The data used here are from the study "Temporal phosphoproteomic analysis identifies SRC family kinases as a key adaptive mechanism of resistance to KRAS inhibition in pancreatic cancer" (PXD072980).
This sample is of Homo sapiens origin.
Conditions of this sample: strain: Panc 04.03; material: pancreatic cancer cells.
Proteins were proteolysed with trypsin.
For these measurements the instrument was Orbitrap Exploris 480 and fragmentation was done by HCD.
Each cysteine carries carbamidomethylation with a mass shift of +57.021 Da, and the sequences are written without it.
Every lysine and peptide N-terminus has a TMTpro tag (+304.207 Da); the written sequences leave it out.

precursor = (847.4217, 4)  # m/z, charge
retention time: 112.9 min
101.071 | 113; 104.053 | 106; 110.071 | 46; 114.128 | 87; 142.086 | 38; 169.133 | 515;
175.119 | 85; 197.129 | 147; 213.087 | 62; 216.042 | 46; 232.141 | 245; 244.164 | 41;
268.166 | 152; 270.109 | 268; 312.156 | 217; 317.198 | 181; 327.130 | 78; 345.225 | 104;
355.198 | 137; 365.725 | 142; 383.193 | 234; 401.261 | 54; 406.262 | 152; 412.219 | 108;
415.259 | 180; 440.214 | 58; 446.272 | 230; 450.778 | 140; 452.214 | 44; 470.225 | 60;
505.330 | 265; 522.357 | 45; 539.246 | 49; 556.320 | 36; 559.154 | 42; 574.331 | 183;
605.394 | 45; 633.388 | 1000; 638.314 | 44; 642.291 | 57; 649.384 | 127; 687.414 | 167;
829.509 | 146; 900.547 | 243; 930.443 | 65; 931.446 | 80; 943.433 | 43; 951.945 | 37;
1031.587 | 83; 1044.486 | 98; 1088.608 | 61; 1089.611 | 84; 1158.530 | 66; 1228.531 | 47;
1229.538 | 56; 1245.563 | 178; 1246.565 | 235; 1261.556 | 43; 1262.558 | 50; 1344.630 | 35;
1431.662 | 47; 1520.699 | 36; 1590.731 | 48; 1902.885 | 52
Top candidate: TVQPVAM[Oxidation]GPDGLPVDASSVSNNY[Phospho]IQTLGR - 45%; else TVQPVAMGP[Oxidation]DGLPVDASSVSNNY[Phospho]IQTLGR - 25%; else TVQPVAMGPDGLP[Oxidation]VDASSVSNNY[Phospho]IQTLGR - 25%
From protein: Catenin delta-1 (CTNND1, O60716)
Location: 152-180
Identified fragments for the first candidate: 633.39 b(3), 169.13 int PV-CO, 270.11 int GPD, 505.33 b(2), 232.14 y(2), 900.55 b(6), 1246.57 y(10) isotope, 383.19 int PDGL, 446.27 y(4), 312.16 int PVD, 574.33 y(5), 1245.56 y(10), 687.41 y(6), 406.26 b(1), 268.17 int PVA, 197.13 int PV, 829.51 b(5), 101.07 imm. Q, 104.05 imm. M, 345.23 y(3), 1044.49 y(8), 175.12 y(1), 327.13 int GPDG, 1158.53 y(9), 930.44 y(7), 213.09 int PD, 470.23 int PVDAS, 1229.54 y(10)-NH3 isotope, 1228.53 y(10)-NH3, 1431.66 y(12), 216.04 imm. Y(ph), 605.39 a(3), 559.15 int SNNY[Phospho], 556.32 y(5)-H2O, 1344.63 y(11)